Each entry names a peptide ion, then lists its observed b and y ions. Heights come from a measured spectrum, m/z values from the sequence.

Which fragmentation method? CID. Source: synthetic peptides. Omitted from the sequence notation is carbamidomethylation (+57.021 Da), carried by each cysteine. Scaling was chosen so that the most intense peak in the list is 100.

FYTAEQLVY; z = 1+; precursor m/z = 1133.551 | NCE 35
(394.2336,1) = y3
(412.1867,1) = b3
(483.2238,1) = b4
(522.2922,2) = y4
(612.2664,2) = b5
(651.3348,2) = y5
(722.3719,3) = y6
(740.3250,6) = b6
(823.4196,2) = y7
(853.4091,28) = b7
(952.4775,100) = b8
(986.4829,1) = y8

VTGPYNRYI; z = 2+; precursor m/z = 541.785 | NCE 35
(201.1234,10) = b2
(258.1448,1) = b3
(283.1583,1) = y4++
(295.1652,4) = y2
(355.1976,1) = b4
(364.6899,1) = y5++
(394.7061,1) = b7++
(413.2163,13) = y6++
(441.7271,100) = y7++
(451.2664,5) = y3
(476.2378,21) = b8++
(492.2509,36) = y8++
(565.3093,8) = y4
(632.3038,1) = b6
(728.3726,4) = y5
(788.4050,4) = b7
(825.4254,13) = y6
(882.4468,51) = y7
(951.4683,2) = b8
(983.4945,3) = y8

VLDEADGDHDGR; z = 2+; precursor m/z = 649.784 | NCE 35
(213.1598,5) = b2
(232.1404,31) = y2
(328.1867,10) = b3
(328.6410,10) = y6++
(347.1674,10) = y3
(386.1544,18) = y7++
(421.6730,10) = y8++
(484.2263,37) = y4
(486.1943,20) = y9++
(528.2664,19) = b5
(543.7078,100) = y10++
(562.7281,11) = b11++
(599.2532,7) = y5
(600.2498,58) = y11++
(643.2933,4) = b6
(656.2747,36) = y6
(700.3148,14) = b7
(771.3016,46) = y7
(815.3417,17) = b8
(842.3387,80) = y8
(952.4007,19) = b9
(971.3813,3) = y9
(1067.4276,42) = b10
(1086.4083,41) = y10
(1124.4491,8) = b11

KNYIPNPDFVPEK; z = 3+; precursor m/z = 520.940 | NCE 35
(147.1128,1) = y1
(187.1077,1) = y3++
(236.6419,1) = y4++
(243.1452,4) = b2
(260.1499,1) = b4++
(276.1554,1) = y2
(308.6763,4) = b5++
(310.1761,1) = y5++
(365.6978,14) = b6++
(373.2082,13) = y3
(406.2085,2) = b3
(416.2160,100) = y7++
(471.7376,16) = b8++
(472.2766,16) = y4
(473.2375,3) = y8++
(519.2925,3) = b4
(545.2719,4) = b9++
(578.3058,2) = y10++
(594.8060,7) = b10++
(616.3453,2) = b5
(619.3450,17) = y5
(643.3324,1) = b11++
(659.8375,1) = y11++
(707.8537,3) = b12++
(716.8590,2) = y12++
(730.3882,42) = b6
(734.3719,6) = y6
(827.4410,1) = b7
(831.4247,27) = y7
(942.4680,1) = b8
(945.4677,1) = y8
(1042.5204,1) = y9
(1089.5364,1) = b9

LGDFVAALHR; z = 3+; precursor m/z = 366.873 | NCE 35
(156.5926,1) = y2++
(171.1128,5) = b2
(175.1190,1) = y1
(213.1346,1) = y3++
(248.6532,3) = y4++
(284.1717,5) = y5++
(286.1397,2) = b3
(312.1779,4) = y2
(333.7059,3) = y6++
(407.2401,6) = y7++
(425.2619,4) = y3
(433.2082,1) = b4
(462.7505,1) = b9++
(464.7536,41) = y8++
(493.2643,100) = y9++
(496.2990,5) = y4
(532.2766,2) = b5
(567.3362,6) = y5
(603.3137,2) = b6
(666.4045,1) = y6
(674.3508,2) = b7
(787.4349,1) = b8
(813.4730,1) = y7

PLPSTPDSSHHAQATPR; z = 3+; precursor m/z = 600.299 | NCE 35
(175.1190,1) = y1
(187.1133,1) = y3++
(211.1441,5) = b2
(272.1717,1) = y2
(308.1969,1) = b3
(373.2194,1) = y3
(390.7092,1) = y7++
(395.2289,1) = b4
(444.2565,1) = y4
(459.2386,1) = y8++
(496.2766,1) = b5
(502.7547,1) = y9++
(510.2433,1) = b10++
(546.2707,3) = y10++
(572.3151,1) = y5
(578.7727,1) = b11++
(614.2913,1) = b12++
(643.3522,1) = y6
(652.3105,4) = y12++
(702.8344,2) = y13++
(708.3563,1) = b7
(713.8391,1) = b14++
(746.3504,2) = y14++
(764.3630,1) = b15++
(780.4111,1) = y7
(794.8768,100) = y15++
(795.3883,100) = b8
(851.4188,1) = y16++
(917.4700,1) = y8
(1004.5021,1) = y9
(1019.4792,1) = b10

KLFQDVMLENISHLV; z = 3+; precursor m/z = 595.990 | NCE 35
(184.6183,1) = y3++
(195.1310,1) = b3++
(228.1343,1) = y4++
(231.1703,4) = y2
(242.1863,2) = b2
(259.1603,1) = b4++
(284.6763,1) = y5++
(341.6978,3) = y6++
(366.2080,2) = b6++
(368.2292,18) = y3
(389.2547,3) = b3
(406.2191,1) = y7++
(431.7282,5) = b7++
(455.2613,58) = y4
(462.7611,12) = y8++
(488.2702,13) = b8++
(517.3133,5) = b4
(528.2813,9) = y9++
(552.7916,26) = b9++
(568.3453,35) = y5
(577.8156,25) = y10++
(609.8130,16) = b10++
(632.3402,3) = b5
(635.3290,1) = y11++
(666.3550,67) = b11++
(682.3882,30) = y6
(699.3583,2) = y12++
(709.8710,25) = b12++
(731.4086,16) = b6
(772.8925,4) = y13++
(778.4005,57) = b13++
(811.4308,18) = y7
(829.4346,3) = y14++
(834.9425,100) = b14++
(862.4492,21) = b7
(924.5149,6) = y8
(975.5332,8) = b8
(1055.5554,2) = y9
(1104.5758,3) = b9
(1218.6188,2) = b10

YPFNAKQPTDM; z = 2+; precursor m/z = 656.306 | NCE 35
(261.1234,9) = b2
(265.0853,8) = y2
(360.1733,1) = y6++
(361.1870,1) = b6++
(366.1329,5) = y3
(395.6918,1) = y7++
(408.1918,9) = b3
(425.2163,7) = b7++
(452.7133,2) = y8++
(463.1857,61) = y4
(473.7427,3) = b8++
(522.2347,9) = b4
(524.2665,11) = b9++
(526.2475,7) = y9++
(574.7739,100) = y10++
(581.7800,72) = b10++
(591.2443,36) = y5
(593.2719,16) = b5
(719.3392,29) = y6
(721.3668,18) = b6
(790.3763,23) = y7
(849.4254,33) = b7
(904.4193,30) = y8
(946.4781,3) = b8
(1047.5258,9) = b9
(1051.4877,25) = y9
(1148.5405,4) = y10
(1162.5527,2) = b10

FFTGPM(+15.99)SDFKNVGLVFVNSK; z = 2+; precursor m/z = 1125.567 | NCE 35
(348.1878,13) = y3
(396.1918,1) = b3
(447.2562,28) = y4
(453.2133,2) = b4
(550.2660,2) = b5
(594.3246,79) = y5
(602.8561,1) = y11++
(644.7870,1) = b11++
(676.3903,6) = y12++
(693.3930,30) = y6
(694.3212,9) = b12++
(697.3014,3) = b6
(777.4197,1) = y14++
(779.3740,10) = b14++
(784.3334,3) = b7
(806.4771,14) = y7
(828.9081,3) = b15++
(863.4985,76) = y8
(899.3604,53) = b8
(899.4638,53) = y16++
(902.4424,7) = b16++
(927.9745,48) = y17++
(951.9766,8) = b17++
(962.5670,28) = y9
(978.4984,98) = y18++
(1008.9980,8) = b18++
(1046.4288,10) = b9
(1052.0326,31) = y19++
(1052.5140,31) = b19++
(1076.6099,100) = y10
(1174.5238,15) = b10
(1204.7048,25) = y11
(1288.5667,9) = b11
(1351.7732,82) = y12
(1387.6351,45) = b12
(1444.6566,11) = b13
(1466.8002,21) = y13
(1553.8323,24) = y14
(1557.7406,26) = b14
(1656.8091,47) = b15
(1700.8677,4) = y15
(1797.9204,2) = y16
(1803.8774,13) = b16
(1854.9419,3) = y17
(1902.9459,19) = b17
(1955.9895,3) = y18

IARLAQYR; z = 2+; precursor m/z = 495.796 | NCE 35
(175.1190,31) = y1
(185.1284,12) = b2
(263.1790,1) = b5++
(269.1426,1) = y4++
(327.2083,2) = b6++
(338.1823,16) = y2
(341.2296,30) = b3
(403.7352,15) = y6++
(439.2538,19) = y7++
(454.3136,10) = b4
(466.2408,44) = y3
(525.3508,23) = b5
(537.2780,61) = y4
(650.3621,100) = y5
(653.4093,72) = b6
(806.4631,1) = y6
(816.4727,56) = b7
(877.5002,1) = y7

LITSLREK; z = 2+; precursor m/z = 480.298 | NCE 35
(147.1128,1) = y1
(227.1754,15) = b2
(273.1739,1) = y4++
(276.1554,1) = y2
(316.6899,1) = y5++
(328.2231,4) = b3
(342.7238,1) = b6++
(367.2138,44) = y6++
(407.2451,1) = b7++
(415.2551,2) = b4
(423.7558,14) = y7++
(432.2565,5) = y3
(528.3392,1) = b5
(545.3406,5) = y4
(632.3726,16) = y5
(684.4403,3) = b6
(733.4203,100) = y6
(813.4828,6) = b7
(846.5043,2) = y7

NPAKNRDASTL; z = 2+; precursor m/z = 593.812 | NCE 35
(212.1030,15) = b2
(233.1496,10) = y2
(283.1401,16) = b3
(320.1816,3) = y3
(391.2187,4) = y4
(398.7067,9) = b7++
(434.2252,23) = b8++
(452.7460,12) = y8++
(477.7412,18) = b9++
(488.2645,60) = y9++
(506.2457,4) = y5
(525.2780,5) = b5
(528.2651,90) = b10++
(536.7909,100) = y10++
(662.3468,8) = y6
(681.3791,3) = b6
(776.3897,57) = y7
(796.4060,23) = b7
(867.4431,7) = b8
(904.4847,39) = y8
(975.5218,5) = y9